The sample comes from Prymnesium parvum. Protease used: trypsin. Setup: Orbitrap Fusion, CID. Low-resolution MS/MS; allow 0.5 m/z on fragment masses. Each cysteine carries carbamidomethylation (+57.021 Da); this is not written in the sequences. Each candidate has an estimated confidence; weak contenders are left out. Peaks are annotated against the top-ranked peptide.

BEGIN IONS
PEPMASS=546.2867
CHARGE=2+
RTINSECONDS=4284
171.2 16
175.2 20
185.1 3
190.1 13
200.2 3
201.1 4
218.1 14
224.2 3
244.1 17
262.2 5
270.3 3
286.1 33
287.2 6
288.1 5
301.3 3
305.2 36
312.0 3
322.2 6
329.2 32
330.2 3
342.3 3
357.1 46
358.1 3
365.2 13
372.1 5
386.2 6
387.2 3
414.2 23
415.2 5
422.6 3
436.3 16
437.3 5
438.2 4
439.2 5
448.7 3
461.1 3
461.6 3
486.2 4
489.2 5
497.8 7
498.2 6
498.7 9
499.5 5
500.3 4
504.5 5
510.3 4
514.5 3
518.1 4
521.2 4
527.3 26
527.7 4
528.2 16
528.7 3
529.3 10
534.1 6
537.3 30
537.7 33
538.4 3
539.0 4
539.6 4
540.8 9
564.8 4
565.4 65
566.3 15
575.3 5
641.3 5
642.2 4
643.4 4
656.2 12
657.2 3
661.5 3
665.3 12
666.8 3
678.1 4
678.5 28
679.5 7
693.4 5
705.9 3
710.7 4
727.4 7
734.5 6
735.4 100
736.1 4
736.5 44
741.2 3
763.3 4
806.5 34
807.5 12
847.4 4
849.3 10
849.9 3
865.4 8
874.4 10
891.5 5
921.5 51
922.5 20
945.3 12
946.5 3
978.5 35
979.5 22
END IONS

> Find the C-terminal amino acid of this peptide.
That is lysine (K).

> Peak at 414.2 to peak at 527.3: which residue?
Here the gap is 113.1, a match for leucine or isoleucine (L/I) with its residue mass of 113.1.

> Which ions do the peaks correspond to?
218.1 -> y2 +AK, 365.2 -> y3 +F, 436.3 -> y4 +A, 565.4 -> y5 +E, 678.5 -> y6 +I, 735.4 -> y7 +G, 806.5 -> y8 +A, 921.5 -> y9 +D, 978.5 -> y10 +G, 171.2 -> b2 +IG, 286.1 -> b3 +D, 357.1 -> b4 +A, 414.2 -> b5 +G, 527.3 -> b6 +I, 656.2 -> b7 +E, 727.4 -> b8 +A, 874.4 -> b9 +F, 945.3 -> b10 +A, 200.2 -> y2-H2O, 201.1 -> y2-NH3, 329.2 -> a4, 386.2 -> a5, 537.7 -> precursor-H2O(2+), 358.1 -> b4 M+1, 415.2 -> b5 M+1, 437.3 -> y4 M+1, 566.3 -> y5 M+1, 657.2 -> b7 M+1, 679.5 -> y6 M+1, 807.5 -> y8 M+1, 922.5 -> y9 M+1, 946.5 -> b10 M+1, 979.5 -> y10 M+1

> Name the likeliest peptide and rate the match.
IGDAGIEAFAK
How sure: 99%

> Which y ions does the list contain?
y2, y3, y4, y5, y6, y7, y8, y9 and y10.

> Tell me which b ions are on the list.
b2, b3, b4, b5, b6, b7, b8, b9 and b10.

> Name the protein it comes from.
Uncharacterized protein (AB1Y20_005434, A0AB34J694), residues 177 to 187.

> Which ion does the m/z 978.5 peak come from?
The peak at m/z 978.5 is assigned to y10, which represents the last 10 residues (GDAGIEAFAK), charge 1+.